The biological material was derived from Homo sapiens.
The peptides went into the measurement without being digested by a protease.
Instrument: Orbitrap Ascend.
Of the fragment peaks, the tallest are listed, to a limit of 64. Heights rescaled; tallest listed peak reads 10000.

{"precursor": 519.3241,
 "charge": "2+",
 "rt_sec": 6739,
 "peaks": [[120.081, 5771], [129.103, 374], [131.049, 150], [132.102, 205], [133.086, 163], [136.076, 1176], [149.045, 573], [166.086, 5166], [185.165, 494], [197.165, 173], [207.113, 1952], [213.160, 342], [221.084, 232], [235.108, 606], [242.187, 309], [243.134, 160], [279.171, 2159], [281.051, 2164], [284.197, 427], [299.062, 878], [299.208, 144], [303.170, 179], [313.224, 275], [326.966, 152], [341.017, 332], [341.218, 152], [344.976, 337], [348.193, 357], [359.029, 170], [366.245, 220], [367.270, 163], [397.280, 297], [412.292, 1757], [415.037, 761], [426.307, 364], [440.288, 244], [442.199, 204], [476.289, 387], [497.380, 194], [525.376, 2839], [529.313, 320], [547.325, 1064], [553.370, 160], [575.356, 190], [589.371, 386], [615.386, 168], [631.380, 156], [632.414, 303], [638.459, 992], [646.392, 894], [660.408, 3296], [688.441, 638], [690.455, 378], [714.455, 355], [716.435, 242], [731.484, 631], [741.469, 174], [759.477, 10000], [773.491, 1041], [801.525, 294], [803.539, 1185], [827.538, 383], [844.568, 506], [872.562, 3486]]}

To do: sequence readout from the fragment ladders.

Precursor at m/z 519.3241 and 2+, hence neutral mass 1036.634 Da.

Reading from the C-terminal end, the y series starts at water plus a proton (19.018):
y1 166.086: +147.068 = F
y2 279.171: +113.085 = L/I
y(n) 690.455: +411.284 = a gap, not read here
y(n) 803.539: +113.084 = L/I
Subtract the last y ion from the whole peptide (MH+): 234.10 = maybe A + Y, or F + S, or H + P; order not shown

b series, reading in from the N-terminus, initial value a proton (1.007):
b2 235.108: +234.101 = maybe A + Y, or F + S, or H + P; order not shown
b3 348.193: +113.085 = L/I
b4 476.289: +128.096 = K
b5 547.325: +71.036 = A
b6 660.408: +113.083 = L/I
b7 759.477: +99.069 = V
b8 872.562: +113.085 = L/I
Whole peptide (MH+, less water) minus the last b ion: 147.07 = F

The steps fix (234.101 Da)LKALVLF, where a mass stands for residues that they leave open. L is written for L/I.

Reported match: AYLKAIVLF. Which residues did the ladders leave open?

234.101 Da is AY, whose residues add up to 234.100.
Peptide mass: 1036.632 Da (calculated).

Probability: 0.99
What each peak is: {"immonium F": 120.081, "immonium Y": 136.076, "y_1": 166.086, "internal IV-28": 185.165, "a_2": 207.113, "internal IV": 213.160, "b_2": 235.108, "internal LK": 242.187, "y_2": 279.171, "internal AIV": 284.197, "internal LKA": 313.224, "b_3": 348.193, "internal AIVL": 397.280, "internal KAIV": 412.292, "internal LKAI": 426.307, "b_4": 476.289, "b_5-18": 529.313, "b_5": 547.325, "a_6": 632.414, "b_6": 660.408, "y_6": 690.455, "a_7": 731.484, "b_7-18": 741.469, "b_7": 759.477, "y_7": 803.539, "a_8": 844.568, "b_8": 872.562}